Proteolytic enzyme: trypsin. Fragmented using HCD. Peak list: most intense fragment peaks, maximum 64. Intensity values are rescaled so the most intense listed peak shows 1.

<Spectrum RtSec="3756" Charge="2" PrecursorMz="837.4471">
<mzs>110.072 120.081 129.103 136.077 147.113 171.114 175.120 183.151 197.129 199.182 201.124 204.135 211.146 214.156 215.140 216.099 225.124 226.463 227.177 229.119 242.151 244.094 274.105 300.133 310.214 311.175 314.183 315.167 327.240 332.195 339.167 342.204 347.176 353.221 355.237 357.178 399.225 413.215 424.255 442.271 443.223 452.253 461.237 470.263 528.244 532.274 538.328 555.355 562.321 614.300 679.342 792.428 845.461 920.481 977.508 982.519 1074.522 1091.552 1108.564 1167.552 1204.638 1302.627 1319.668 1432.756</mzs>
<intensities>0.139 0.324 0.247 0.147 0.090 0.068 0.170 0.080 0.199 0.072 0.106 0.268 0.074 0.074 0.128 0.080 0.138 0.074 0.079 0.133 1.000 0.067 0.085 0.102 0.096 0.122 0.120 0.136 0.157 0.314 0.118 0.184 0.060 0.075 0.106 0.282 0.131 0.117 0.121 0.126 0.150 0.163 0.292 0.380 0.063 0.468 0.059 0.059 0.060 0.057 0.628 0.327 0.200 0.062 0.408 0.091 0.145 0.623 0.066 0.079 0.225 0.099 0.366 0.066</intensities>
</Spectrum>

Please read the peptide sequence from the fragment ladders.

The 2+ precursor ion, m/z 837.4471, has neutral mass 1672.880 Da.

y ladder, read from the C-terminal end, beginning with water plus a proton (19.018):
y1 147.113: +128.095 = K
y2 204.135: +57.022 = G
y3 332.195: +128.060 = Q
y4 461.237: +129.042 = E
y5 532.274: +71.037 = A
y6 679.342: +147.068 = F
y7 792.428: +113.086 = L/I
y8 920.481: +128.053 = Q
y9 977.508: +57.027 = G
y10 1091.552: +114.044 = N
y11 1204.638: +113.086 = L/I
y12 1319.668: +115.030 = D
y13 1432.756: +113.088 = L/I
How far from the last y ion to MH+? 241.13 = a gap consistent with L/I + Q

b-ion ladder, read starting at the N-terminus, from a single proton (1.007):
b? 242.151: +241.144 = a gap consistent with L/I + Q
b? 355.237: +113.086 = L/I
b? 470.263: +115.026 = D

Reading, N- to C-terminus: [241.144 Da]LDLNGQLFAEQGK (unresolved stretches are given as masses). Each L may be isoleucine.

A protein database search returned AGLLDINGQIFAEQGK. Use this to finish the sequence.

AGL weighs 241.143, for the gap of 241.144.
Peptide mass: 1672.878 Da (calculated).

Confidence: 99%
Fragment ions: [(242.151, "b3+"), (679.342, "y6+"), (1091.552, "y10+"), (532.274, "y5+"), (977.508, "y9+"), (470.263, "b5+"), (1319.668, "y12+"), (792.428, "y7+"), (120.081, "Imm-F"), (332.195, "y3+"), (461.237, "y4+"), (204.135, "y2+"), (129.103, "y1-H2O+"), (1204.638, "y11+"), (342.204, "int(LLD)"), (452.253, "b5-H2O+"), (327.240, "a4+"), (443.223, "y4-H2O+"), (1074.522, "y10-NH3+"), (315.167, "y3-NH3+"), (229.119, "int(LD)"), (399.225, "int(GLLD)"), (442.271, "a5+"), (314.183, "y3-H2O+"), (413.215, "int(INGQ)"), (355.237, "b4+"), (201.124, "int(LD-CO)"), (300.133, "int(NGQ)"), (1302.627, "y12-NH3+"), (147.113, "y1+"), (227.177, "int(LL)"), (214.156, "a3+"), (199.182, "int(LL-CO)"), (171.114, "int(GL)"), (1432.756, "y13+"), (920.481, "y8+")]